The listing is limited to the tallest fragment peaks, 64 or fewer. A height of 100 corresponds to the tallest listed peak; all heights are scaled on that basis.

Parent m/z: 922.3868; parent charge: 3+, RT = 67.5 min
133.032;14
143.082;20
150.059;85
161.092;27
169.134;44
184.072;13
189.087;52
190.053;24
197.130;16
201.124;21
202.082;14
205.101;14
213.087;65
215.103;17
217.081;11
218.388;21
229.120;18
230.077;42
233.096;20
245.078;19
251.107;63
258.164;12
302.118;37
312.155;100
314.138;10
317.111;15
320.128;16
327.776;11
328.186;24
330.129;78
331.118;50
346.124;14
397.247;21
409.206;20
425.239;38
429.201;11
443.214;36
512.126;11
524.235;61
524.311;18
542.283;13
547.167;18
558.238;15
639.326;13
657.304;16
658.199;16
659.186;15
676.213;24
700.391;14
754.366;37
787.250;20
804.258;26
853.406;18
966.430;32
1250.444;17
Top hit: NDSDDEQTEDTPDPVDIVDDVLSTM
Confidence: strong
Modified residues: none | Chemical formula: C111H173N27O53S | Backbone bonds with an ion: 8 of 24 | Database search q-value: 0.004 | Protein match: Uncharacterized protein (CNMCM8927_007681, A0AAN5YNG4) | Precursor neutral mass: 2764.139 Da | Termini: one end was not made by the enzyme
Matched peaks: 150.059 = y1, 251.107 = y2, 230.077 = b2, 317.111 = b3, 547.167 = b5, 676.213 = b6, 804.258 = b7, 1250.444 = b11, 233.096 = y2-H2O, 320.128 = y3-H2O, 658.199 = b6-H2O, 659.186 = b6-NH3, 787.250 = b7-NH3, 202.082 = a2, 312.155 = int(DPV), 314.138 = int(DTP), 328.186 = int(VDI), 330.129 = int(VDD), 346.124 = int(TED), 409.206 = int(PDPV), 425.239 = int(PVDI), 429.201 = int(VDDV), 443.214 = int(DIVD), 524.235 = int(PDPVD), 524.311 = int(PVDIV)

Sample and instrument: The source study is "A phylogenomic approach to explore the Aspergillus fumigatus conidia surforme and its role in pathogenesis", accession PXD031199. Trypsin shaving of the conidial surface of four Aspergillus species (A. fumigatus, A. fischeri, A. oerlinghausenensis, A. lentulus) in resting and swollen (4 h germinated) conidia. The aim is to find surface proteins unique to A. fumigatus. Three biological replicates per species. Experimental condition: material: conidial surface peptides (trypsin shaving); medium: potato dextrose agar. Digestion was done with trypsin. Data acquired on Q Exactive HF.